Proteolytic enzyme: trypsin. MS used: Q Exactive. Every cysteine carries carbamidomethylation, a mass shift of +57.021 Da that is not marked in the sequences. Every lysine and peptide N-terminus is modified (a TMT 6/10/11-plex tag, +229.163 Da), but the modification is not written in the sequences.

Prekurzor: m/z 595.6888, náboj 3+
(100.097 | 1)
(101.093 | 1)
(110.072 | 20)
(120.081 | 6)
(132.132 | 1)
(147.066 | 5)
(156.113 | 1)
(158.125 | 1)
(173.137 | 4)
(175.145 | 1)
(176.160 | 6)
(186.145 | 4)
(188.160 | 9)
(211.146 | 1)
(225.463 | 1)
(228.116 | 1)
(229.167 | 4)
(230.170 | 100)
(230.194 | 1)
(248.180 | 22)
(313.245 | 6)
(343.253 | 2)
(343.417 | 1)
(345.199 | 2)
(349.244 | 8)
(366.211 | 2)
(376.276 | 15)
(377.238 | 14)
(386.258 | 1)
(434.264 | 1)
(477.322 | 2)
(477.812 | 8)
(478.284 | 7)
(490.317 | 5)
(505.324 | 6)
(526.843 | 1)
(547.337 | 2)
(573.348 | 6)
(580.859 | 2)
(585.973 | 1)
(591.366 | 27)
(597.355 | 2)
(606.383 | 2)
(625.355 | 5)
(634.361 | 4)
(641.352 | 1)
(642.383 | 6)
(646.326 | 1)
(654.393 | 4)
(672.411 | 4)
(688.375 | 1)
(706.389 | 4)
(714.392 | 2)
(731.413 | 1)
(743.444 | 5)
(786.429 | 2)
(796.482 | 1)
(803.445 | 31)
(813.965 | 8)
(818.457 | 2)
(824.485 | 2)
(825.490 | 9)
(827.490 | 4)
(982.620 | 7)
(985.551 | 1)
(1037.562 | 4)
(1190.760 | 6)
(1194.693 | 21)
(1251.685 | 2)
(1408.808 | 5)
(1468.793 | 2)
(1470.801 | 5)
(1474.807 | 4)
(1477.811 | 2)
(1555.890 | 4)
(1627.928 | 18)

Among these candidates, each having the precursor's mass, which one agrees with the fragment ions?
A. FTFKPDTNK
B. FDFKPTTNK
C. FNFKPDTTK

The answer is FTFKPDTNK, option A.

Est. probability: 0.99
Matched peaks: {"120.081": "imm(F)", "230.170": "intact tag", "349.244": "a(1)", "376.276": "y(1)", "377.238": "b(1)", "478.284": "b(2)", "490.317": "y(2)", "573.348": "y(3)-H2O", "580.859": "y(6)²⁺", "591.366": "y(3)", "597.355": "a(3)", "606.383": "internal TFK", "625.355": "b(3)", "654.393": "y(7)²⁺", "688.375": "y(4)-H2O", "706.389": "y(4)", "786.429": "y(5)-NH3", "803.445": "y(5)", "982.620": "b(4)", "1194.693": "b(6)", "1408.808": "y(8)"}